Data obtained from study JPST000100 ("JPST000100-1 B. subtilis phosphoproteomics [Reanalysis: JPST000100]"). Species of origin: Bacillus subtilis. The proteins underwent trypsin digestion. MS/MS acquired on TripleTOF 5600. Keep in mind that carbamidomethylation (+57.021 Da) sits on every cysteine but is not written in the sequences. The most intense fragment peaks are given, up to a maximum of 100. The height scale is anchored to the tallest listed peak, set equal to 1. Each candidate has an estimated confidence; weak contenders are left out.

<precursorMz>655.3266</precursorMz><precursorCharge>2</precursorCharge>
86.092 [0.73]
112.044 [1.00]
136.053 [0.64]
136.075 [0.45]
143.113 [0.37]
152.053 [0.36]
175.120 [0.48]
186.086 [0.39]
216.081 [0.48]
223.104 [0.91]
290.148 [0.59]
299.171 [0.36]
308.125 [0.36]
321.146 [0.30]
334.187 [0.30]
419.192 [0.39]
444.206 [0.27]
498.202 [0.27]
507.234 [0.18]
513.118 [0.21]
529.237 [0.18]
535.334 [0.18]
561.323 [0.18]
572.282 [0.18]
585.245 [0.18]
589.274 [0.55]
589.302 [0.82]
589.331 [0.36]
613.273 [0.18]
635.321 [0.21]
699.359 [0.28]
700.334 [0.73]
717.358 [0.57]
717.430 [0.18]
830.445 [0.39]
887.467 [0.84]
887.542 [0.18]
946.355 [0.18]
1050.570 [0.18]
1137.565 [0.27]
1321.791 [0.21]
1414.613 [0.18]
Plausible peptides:
#1 ATSYGIQGIEDR: very strong, 99%
Modifications: none
Molecular formula: C55H88N16O21
Theoretical neutral mass: 1308.6310 Da
Explained intensity: 36%
Cleavages seen: 8 of 11
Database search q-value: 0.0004
Protein match: Large ribosomal subunit assembly factor BipA (bipA, O07631)
Species: Bacillus subtilis
Observed mass: 1308.639 Da
Interpreted peaks:
* 136.075 = immonium Y
* 175.120 = y1
* 290.148 = y2
* 308.125 = internal SYG
* 419.192 = y3
* 589.302 = y5
* 700.334 = y6-NH3
* 717.358 = y6
* 830.445 = y7
* 887.467 = y8
* 1137.565 = y10